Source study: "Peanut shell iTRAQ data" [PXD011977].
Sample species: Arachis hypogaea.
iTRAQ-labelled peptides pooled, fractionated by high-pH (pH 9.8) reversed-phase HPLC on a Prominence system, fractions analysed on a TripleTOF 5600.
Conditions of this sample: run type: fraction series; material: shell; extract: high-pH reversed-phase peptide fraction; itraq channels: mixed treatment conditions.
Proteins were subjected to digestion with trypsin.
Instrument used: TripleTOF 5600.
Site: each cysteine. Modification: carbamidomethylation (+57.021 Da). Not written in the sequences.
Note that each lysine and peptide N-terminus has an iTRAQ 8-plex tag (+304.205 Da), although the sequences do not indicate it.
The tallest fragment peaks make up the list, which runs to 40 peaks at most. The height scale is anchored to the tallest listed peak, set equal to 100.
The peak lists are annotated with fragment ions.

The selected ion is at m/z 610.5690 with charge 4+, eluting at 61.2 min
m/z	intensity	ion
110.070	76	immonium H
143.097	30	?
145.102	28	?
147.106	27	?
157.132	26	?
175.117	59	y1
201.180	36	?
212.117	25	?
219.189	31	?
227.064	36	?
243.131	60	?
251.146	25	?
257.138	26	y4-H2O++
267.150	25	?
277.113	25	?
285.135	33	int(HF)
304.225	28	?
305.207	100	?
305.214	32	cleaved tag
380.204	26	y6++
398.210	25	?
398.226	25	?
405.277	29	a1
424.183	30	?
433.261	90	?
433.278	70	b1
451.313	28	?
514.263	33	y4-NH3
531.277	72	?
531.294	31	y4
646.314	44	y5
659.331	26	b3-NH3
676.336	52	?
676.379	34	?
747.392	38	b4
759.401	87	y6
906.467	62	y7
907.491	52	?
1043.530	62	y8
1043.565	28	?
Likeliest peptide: QQDALEFFLHFLDQVER [0.99]
Elemental formula: C105[13C]7H167N28[15N]O32
Calculated monoisotopic mass: 2438.2537 Da
Explained intensity: 44%
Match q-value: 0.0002